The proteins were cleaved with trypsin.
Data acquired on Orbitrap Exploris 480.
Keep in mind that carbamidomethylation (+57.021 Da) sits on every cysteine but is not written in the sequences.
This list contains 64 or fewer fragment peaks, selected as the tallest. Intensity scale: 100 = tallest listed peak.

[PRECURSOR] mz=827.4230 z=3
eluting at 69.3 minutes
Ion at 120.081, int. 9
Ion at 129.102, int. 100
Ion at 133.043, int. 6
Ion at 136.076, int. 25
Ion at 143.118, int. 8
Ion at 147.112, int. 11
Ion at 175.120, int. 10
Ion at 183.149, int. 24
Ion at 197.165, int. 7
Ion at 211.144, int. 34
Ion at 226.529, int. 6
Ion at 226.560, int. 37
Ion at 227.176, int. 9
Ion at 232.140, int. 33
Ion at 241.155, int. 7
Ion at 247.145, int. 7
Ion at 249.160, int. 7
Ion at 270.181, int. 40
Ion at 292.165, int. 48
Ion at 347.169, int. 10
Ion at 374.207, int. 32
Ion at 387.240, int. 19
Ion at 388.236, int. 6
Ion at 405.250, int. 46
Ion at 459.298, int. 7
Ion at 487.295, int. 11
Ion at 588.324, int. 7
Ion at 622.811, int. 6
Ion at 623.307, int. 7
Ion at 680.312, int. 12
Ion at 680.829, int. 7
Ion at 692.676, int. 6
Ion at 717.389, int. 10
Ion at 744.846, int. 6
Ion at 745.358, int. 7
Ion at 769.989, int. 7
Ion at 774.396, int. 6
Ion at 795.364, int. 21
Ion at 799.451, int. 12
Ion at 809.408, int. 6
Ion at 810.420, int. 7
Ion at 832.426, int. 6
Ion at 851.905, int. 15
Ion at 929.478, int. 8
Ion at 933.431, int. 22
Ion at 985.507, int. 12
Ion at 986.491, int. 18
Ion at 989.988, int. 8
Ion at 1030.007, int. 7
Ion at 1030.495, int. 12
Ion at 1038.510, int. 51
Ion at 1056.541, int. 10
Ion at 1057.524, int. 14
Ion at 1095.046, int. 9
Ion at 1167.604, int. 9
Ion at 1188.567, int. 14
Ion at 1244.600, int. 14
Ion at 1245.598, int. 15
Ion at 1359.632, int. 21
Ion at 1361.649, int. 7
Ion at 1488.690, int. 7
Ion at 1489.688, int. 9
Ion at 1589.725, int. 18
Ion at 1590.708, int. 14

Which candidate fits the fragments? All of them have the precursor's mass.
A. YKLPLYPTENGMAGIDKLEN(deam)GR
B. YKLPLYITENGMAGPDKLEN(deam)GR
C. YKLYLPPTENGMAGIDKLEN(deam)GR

It is B, YKLPLYITENGMAGPDKLEN(deam)GR.

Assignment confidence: 0.99
Fragment annotation: 1038.510 y19 2+, 292.165 b2, 405.250 b3, 211.144 internal LP, 232.140 y2, 374.207 internal PLY, 136.076 imm(Y), 183.149 internal LP-CO, 933.431 y17 2+, 1359.632 y13, 795.364 y15 2+, 387.240 b3-H2O, 1589.725 y15, 986.491 y9, 1245.598 y12, 851.905 y16 2+, 1057.524 y10, 1188.567 y11, 680.312 y13 2+, 487.295 internal LPLY, 175.120 y1, 717.389 y6, 347.169 y3, 1489.688 y14 13C, 1095.046 y20 2+, 989.988 y18 2+, 929.478 y8, 1488.690 y14, 1030.007 y19-NH3 2+, 623.307 y12 2+, 744.846 y14 2+, 832.426 y7, 692.676 y19 3+